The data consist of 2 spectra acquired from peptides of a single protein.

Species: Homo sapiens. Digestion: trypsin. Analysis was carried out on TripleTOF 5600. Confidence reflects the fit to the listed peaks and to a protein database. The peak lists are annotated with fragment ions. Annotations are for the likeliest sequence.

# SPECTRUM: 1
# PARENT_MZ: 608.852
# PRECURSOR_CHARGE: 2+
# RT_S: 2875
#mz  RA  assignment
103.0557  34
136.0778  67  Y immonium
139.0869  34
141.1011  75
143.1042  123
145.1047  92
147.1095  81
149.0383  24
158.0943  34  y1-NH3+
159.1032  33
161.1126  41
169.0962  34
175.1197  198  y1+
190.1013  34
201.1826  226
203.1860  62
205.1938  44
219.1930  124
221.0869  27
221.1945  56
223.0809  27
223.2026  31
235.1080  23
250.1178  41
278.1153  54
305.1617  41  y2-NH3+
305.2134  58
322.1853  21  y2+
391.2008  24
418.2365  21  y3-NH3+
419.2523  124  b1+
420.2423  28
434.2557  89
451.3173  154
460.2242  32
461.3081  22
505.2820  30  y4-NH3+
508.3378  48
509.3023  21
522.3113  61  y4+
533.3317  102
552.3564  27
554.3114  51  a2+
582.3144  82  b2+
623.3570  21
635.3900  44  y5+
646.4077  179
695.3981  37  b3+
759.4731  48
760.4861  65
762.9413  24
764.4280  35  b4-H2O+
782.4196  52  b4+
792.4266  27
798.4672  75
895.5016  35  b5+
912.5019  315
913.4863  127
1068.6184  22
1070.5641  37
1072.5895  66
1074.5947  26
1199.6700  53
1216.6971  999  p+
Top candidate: [+304.2054]-NYLSIFR, 99%

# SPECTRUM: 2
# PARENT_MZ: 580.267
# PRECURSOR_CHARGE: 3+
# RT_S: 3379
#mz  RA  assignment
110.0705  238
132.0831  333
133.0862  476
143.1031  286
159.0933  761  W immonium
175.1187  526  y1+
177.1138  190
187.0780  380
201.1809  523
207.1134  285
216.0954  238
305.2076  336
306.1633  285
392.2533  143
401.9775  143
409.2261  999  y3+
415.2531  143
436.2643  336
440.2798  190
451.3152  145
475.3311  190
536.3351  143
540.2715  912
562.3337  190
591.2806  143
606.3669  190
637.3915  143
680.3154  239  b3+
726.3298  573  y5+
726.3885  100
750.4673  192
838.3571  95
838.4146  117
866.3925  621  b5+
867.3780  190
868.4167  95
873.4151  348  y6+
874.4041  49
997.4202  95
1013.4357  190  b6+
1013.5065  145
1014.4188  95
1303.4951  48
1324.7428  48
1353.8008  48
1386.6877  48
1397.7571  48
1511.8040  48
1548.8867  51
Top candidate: [+304.2054]-MEDGEFWMSFR, 98%

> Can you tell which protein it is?
Calpain-1 catalytic subunit (CAPN1, P07384).

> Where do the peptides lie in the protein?
MEDGEFWMSFR (329-339), NYLSIFR (619-625).

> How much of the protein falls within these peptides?
3% coverage, from 18 of 714 residues.